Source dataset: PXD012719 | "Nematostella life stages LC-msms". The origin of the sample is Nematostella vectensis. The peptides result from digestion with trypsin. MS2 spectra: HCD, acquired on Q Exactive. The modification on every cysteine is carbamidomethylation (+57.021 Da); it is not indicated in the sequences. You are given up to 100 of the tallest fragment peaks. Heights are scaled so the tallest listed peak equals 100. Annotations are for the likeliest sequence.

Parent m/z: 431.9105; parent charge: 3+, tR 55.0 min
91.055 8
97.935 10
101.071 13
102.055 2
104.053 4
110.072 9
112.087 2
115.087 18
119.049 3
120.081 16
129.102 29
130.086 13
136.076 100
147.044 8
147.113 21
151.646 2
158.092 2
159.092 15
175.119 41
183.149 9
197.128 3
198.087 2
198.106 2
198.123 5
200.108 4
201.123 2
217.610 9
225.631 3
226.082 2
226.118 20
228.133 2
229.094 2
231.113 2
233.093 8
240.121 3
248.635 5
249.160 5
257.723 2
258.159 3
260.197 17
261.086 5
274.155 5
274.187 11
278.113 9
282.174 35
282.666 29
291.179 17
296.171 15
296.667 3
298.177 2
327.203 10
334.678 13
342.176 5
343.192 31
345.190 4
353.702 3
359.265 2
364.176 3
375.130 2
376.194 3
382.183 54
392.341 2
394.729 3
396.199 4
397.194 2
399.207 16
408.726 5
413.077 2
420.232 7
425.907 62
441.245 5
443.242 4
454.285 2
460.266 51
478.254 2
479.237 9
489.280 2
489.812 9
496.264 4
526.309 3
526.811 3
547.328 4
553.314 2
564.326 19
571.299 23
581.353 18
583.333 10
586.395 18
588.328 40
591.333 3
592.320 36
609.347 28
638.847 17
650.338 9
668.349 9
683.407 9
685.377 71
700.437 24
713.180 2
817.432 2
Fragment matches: 175.119 [y1 +R], 274.187 [y2 +V], 460.266 [y3 +W], 588.328 [y4 +Q], 685.377 [y5 +P], 343.192 [y5++], 526.309 [y8++ +RPI], 583.333 [y9++ +N], 399.207 [b3 +QNR], 200.108 [b3++], 496.264 [b4 +P], 248.635 [b4++], 609.347 [b5 +I], 353.702 [b6++ +P], 158.092 [y1-NH3], 443.242 [y3-NH3], 571.299 [y4-NH3], 668.349 [y5-NH3], 334.678 [y5-NH3++], 226.082 [b2-NH3], 382.183 [b3-NH3], 478.254 [b4-H2O], 479.237 [b4-NH3], 240.121 [b4-NH3++], 591.333 [b5-H2O], 592.320 [b5-NH3], 296.171 [b5-H2O++], 296.667 [b5-NH3++], 345.190 [b6-NH3++], 817.432 [b7-NH3], 408.726 [b7-H2O++], 101.071 [a1], 581.353 [a5], 425.907 [precursor-H2O+++], 198.123 [internal-PQ-CO], 226.118 [internal-PQ], 112.087 [imm R-NH3], 159.092 [imm W], 526.811 [y8++ 13C]
Candidates: {"QNRPIPQWVR": "99%"}
PTMs: none; Theoretical neutral mass: 1292.7102 Da; Precursor mass error: -0.4 ppm; Intensity explained: 53%; Cleavages seen: 9 of 9; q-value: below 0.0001; Protein match: Large ribosomal subunit protein eL39 (NEMVEDRAFT_v1g245805, A7SK41); Position in protein: 19-28; Organism: Nematostella vectensis; Order not fixed by the main ion series: none